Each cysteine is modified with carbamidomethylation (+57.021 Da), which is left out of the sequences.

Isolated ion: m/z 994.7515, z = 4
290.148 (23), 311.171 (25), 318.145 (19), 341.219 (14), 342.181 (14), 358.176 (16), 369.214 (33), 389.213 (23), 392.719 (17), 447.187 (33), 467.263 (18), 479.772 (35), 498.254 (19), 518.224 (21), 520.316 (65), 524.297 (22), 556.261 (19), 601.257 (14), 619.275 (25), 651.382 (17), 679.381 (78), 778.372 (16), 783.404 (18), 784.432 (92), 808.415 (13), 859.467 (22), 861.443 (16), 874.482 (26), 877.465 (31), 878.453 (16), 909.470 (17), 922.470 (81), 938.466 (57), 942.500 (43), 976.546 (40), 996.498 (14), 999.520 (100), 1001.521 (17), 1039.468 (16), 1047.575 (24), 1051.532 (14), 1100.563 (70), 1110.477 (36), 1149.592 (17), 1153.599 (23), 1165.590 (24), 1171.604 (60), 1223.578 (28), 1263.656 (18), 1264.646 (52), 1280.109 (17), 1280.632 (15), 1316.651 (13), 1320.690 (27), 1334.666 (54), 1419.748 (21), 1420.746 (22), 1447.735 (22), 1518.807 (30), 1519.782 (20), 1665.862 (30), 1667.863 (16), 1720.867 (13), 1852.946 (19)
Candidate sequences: {"SPALPNVPTVAESGVPGYEATSWFALYATGGTPQAVVDR": 0.99}
PTMs: none
Elemental formula: C180H271N45O57
Calculated monoisotopic mass: 3974.9690 Da
Matched intensity: 56%
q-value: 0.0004
Protein's organism: Cupriavidus metallidurans
Explained peaks:
290.148 23 y2
311.171 25 internal PNV
318.145 19 internal PGY
341.219 14 a4
342.181 14 none
358.176 16 none
369.214 33 b4
389.213 23 y3
392.719 17 y7 2+
447.187 33 internal PGYE
467.263 18 none
479.772 35 none
498.254 19 internal PTVAE
518.224 21 internal PGYEA
520.316 65 none
524.297 22 none
556.261 19 none
601.257 14 none
619.275 25 internal PGYEAT
651.382 17 a7
679.381 78 b7
778.372 16 none
783.404 18 none
784.432 92 y7
808.415 13 none
859.467 22 b9-H2O
861.443 16 none
874.482 26 none
877.465 31 none
878.453 16 none
909.470 17 none
922.470 81 none
938.466 57 none
942.500 43 y9
976.546 40 b10
996.498 14 none
999.520 100 y10
1001.521 17 none
1039.468 16 none
1047.575 24 b11
1051.532 14 none
1100.563 70 y11
1110.477 36 none
1149.592 17 none
1153.599 23 y12-H2O
1165.590 24 none
1171.604 60 y12
1223.578 28 none
1263.656 18 b13
1264.646 52 none
1280.109 17 none
1280.632 15 none
1316.651 13 y13-H2O
1320.690 27 b14
1334.666 54 y13
1419.748 21 b15
1420.746 22 b15 iso1
1447.735 22 none
1518.807 30 y15
1519.782 20 none
1665.862 30 y16
1667.863 16 none
1720.867 13 none
1852.946 19 none
Likely co-fragmented peptide: GAGPALNDVLAGQVPIM[+15.9949]VDNLPSSMPYIK/3 at m/z 995.18, with 467.263 [b6], 520.316 [y4], 922.470 [y8], 1149.592 [y10], 1720.867 [y15]

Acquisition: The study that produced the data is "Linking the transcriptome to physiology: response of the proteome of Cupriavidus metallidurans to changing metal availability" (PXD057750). Sample source (organism): Cupriavidus metallidurans CH34. Experimental condition: medium: Tris-buffered mineral salt medium with sodium gluconate. Proteins were subjected to digestion with trypsin. Fragmentation: HCD; instrument: Orbitrap Exploris 480.